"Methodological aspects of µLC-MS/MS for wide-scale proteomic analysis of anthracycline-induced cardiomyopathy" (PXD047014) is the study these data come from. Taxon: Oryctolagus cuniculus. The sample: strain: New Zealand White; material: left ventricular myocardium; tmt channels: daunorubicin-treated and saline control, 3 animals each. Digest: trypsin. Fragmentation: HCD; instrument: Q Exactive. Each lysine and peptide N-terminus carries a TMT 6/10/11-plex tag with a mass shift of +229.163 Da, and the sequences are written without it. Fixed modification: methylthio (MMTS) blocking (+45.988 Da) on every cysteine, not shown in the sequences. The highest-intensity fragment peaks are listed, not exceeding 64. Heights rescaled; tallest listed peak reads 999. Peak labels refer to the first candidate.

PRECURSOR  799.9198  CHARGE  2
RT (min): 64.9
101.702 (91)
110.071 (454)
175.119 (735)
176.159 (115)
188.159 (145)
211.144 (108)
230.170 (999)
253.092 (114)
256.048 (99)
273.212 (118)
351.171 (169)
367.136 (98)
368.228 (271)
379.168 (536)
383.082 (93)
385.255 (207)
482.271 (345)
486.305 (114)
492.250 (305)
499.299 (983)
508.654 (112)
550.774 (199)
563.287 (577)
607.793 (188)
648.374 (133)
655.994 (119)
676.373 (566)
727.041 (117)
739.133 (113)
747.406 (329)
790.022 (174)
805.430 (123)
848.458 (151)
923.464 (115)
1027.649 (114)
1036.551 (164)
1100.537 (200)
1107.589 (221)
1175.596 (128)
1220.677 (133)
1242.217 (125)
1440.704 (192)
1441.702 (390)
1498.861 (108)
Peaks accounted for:
230.170: intact tag
499.299: y4
175.119: y1
563.287: b3
676.373: b4
379.168: b1
110.071: immonium H
482.271: y4-NH3
747.406: b5
492.250: b2
368.228: y3-NH3
1107.589: y10
385.255: y3
1100.537: b8
550.774: b8 2+
607.793: b9 2+
351.171: a1
1036.551: y9
848.458: b6
648.374: a4
1220.677: y11
923.464: y8
253.092: int. HD
211.144: int. PL
367.136: int. HDN
Call: CLALATHDNPLR
ID confidence: 0.99
Close rivals: none
Formula: C65[13C]4H116N19[15N]O19S2 | Precursor mass error: -1.3 ppm | Intensity explained: 76% | Cleavages seen: 9 of 11 | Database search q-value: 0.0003 | Observed mass: 1597.825 Da | Order not shown by the fragments: H7-D8, P10-L11